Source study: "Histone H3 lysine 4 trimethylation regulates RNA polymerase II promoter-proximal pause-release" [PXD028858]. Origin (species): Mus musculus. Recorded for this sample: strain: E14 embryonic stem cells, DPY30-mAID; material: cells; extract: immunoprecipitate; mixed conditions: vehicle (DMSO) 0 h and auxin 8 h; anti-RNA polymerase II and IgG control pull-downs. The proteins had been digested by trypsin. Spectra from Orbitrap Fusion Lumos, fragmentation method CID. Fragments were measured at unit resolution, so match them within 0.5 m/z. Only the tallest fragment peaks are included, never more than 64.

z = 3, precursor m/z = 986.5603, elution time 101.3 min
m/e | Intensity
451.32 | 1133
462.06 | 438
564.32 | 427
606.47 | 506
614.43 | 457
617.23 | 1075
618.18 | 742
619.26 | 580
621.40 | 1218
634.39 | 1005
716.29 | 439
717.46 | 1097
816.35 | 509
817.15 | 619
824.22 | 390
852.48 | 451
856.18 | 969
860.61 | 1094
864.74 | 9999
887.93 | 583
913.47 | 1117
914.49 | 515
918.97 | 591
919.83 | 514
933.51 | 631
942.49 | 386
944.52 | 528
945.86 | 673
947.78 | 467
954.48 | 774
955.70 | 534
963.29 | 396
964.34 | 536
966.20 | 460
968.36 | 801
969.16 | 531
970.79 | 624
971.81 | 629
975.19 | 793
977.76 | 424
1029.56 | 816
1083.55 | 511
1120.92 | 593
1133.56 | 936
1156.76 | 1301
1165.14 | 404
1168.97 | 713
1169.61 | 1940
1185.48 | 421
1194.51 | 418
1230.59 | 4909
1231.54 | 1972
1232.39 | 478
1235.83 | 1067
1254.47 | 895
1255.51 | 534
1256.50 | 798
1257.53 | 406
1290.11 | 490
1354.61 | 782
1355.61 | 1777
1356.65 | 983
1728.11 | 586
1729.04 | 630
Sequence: [TMTpro]-TVEPPESSVPPVTSIGIDNLGLK[TMTpro]
Probability correct: 90%
Mods: a TMTpro tag on the N-terminus and a TMTpro tag on K23
Formula: C120[13C]14H223N27[15N]4O42
Monoisotopic mass: 2956.6618 Da
Explained intensity: 46%
Bond coverage: 6 of 22
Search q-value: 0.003
From protein: Solute carrier family 35 member F2 (Slc35f2, Q7TML3)
Order not shown by the fragments: T1-E3, P4-V9, P10-I15, G16-L20
Marked peaks: 864.74: y(14)^2, 1230.59: b(9), 1231.54: b(9) M+1, 1169.61: b(20)^2, 621.40: y(3), 451.32: y(1), 913.47: b(15)^2, 717.46: y(4)-17, 634.39: b(3), 1133.56: y(8), 1254.47: b(22)^2, 1729.04: y(14) M+1, 1728.11: y(14), 564.32: y(2)